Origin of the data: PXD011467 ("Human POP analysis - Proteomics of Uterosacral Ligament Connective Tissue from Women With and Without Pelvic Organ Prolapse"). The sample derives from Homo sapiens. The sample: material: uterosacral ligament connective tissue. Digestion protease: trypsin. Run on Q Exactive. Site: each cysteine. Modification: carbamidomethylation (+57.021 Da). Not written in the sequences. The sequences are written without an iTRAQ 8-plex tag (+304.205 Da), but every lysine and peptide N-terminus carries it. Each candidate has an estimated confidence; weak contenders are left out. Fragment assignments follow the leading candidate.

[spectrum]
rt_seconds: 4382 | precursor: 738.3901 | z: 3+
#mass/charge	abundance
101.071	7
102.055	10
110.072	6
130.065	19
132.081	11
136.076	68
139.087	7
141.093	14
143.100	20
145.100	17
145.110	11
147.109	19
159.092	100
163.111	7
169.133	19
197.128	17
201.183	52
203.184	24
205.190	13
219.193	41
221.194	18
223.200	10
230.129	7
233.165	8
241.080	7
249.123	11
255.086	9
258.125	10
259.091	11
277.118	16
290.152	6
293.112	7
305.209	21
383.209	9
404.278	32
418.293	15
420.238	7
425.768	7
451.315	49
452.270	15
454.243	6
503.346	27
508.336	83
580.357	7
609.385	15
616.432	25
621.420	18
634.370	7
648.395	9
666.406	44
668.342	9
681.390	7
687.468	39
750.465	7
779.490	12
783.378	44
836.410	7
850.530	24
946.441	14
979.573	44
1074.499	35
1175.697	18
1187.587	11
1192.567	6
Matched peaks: 508.336: y2, 136.076: imm(Y), 451.315: y1, 783.378: b4, 1074.499: b6, 305.209: whole tag, 621.420: y3, 946.441: b5, 1187.587: b7, 102.055: imm(E), 101.071: imm(Q), 750.465: y4
Peptide call: FTDDYQLFEELGK (prob. 99%)
Elemental formula: C88[13C]14H153N21[15N]2O31 | Calculated mass: 2212.1513 Da | Precursor error: -1.3 ppm | Explained intensity: 29% | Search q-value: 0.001 | Organism: Homo sapiens | Order taken from the database: F1-D4, F8-E9